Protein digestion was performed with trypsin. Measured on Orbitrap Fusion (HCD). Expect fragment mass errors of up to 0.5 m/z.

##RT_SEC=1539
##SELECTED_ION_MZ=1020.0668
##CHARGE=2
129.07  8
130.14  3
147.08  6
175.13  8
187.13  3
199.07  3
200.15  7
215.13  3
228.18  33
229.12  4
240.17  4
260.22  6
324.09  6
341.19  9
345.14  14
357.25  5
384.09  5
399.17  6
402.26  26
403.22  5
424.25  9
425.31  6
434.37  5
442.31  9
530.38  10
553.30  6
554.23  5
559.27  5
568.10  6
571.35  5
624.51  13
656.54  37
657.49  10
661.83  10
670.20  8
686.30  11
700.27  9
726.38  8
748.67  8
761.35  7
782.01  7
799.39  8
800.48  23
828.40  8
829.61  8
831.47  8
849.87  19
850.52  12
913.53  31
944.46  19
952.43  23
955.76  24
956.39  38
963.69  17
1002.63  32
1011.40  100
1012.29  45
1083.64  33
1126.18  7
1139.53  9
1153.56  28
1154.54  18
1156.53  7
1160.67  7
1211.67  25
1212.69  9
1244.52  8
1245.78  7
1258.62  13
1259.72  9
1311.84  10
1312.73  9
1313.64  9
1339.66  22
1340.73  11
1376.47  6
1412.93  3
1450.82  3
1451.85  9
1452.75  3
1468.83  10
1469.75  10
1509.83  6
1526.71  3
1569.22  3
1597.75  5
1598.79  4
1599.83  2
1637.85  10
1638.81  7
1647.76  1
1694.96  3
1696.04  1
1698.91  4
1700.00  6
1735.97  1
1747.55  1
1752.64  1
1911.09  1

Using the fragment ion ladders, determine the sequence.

Taking the precursor at m/z 1020.0668 with its charge of 2+, we get a neutral mass of 2038.119 Da.

We read the y series from the C-terminus, starting from water plus a proton (19.018):
y1 147.08: +128.06 = K/Q
y3 345.14: +198.06 = possibly P + T, or V + V
y4 402.26: +57.12 = G
y5 530.38: +128.12 = K/Q
y6 686.30: +155.92 = R
y7 800.48: +114.18 = N
y8 913.53: +113.05 = L/I
y10 1083.64: +170.11 = possibly A + V, or G + L/I
y11 1211.67: +128.03 = K/Q
y12 1339.66: +127.99 = K/Q
y13 1468.83: +129.17 = E
y14 1597.75: +128.92 = E
y15 1698.91: +101.16 = T
Step from the final y ion to the whole peptide (MH+): 340.22 = a gap, not read here

Series: b; read from: N-terminus; start: a proton (1.007):
b2 228.18: +227.17 = possibly A + R, or K/Q + V, or L/I + N
b3 341.19: +113.01 = L/I
b4 442.31: +101.12 = T
b5 571.35: +129.04 = E
b6 700.27: +128.92 = E
b7 828.40: +128.13 = K/Q
b8 956.39: +127.99 = K/Q
b? 1509.83: +553.44 = a gap, not read here
b? 1637.85: +128.02 = K/Q
b? 1694.96: +57.11 = G
Last b ion to MH+ minus water: 326.16 = possibly Y + Y

Combined: [227.17 Da]LTEE(K/Q)(K/Q)[170.11 Da]LNR(K/Q)G[198.06 Da](K/Q). These steps give only the mass of each gap. Leu and Ile weigh the same, so both are written L.

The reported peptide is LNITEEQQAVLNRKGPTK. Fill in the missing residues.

227.17 = LN (calculated 227.127)
170.11 = AV (calculated 170.106)
198.06 = PT (calculated 198.100)
Whole peptide: calculated 2038.117 Da, measured 2038.119.

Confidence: 99%
Annotated peaks:
ion	m/z
y_1	147.08
y_3	345.14
y_4	402.26
y_5	530.38
y_6	686.30
y_7	800.48
y_8	913.53
y_10	1083.64
y_11	1211.67
y_12	1339.66
y_12^2	670.20
y_13	1468.83
y_14	1597.75
y_14^2	799.39
y_15	1698.91
y_15^2	849.87
y_17^2	963.69
b_2	228.18
b_3	341.19
b_4	442.31
b_5	571.35
b_6	700.27
b_7	828.40
b_8	956.39
b_13	1509.83
b_14	1637.85
b_15	1694.96
y_1-18	129.07
y_4-18	384.09
y_13-18	1450.82
y_13-17	1451.85
b_3-17	324.09
b_4-18	424.25
b_5-18	553.30
a_2	200.15
p-18^2	1011.40
y_4 iso1	403.22
y_11 iso1	1212.69
y_12 iso1	1340.73
y_13-17 iso1	1452.75
y_13 iso1	1469.75
y_14 iso1	1598.79
b_14 iso1	1638.81
b_15 iso1	1696.04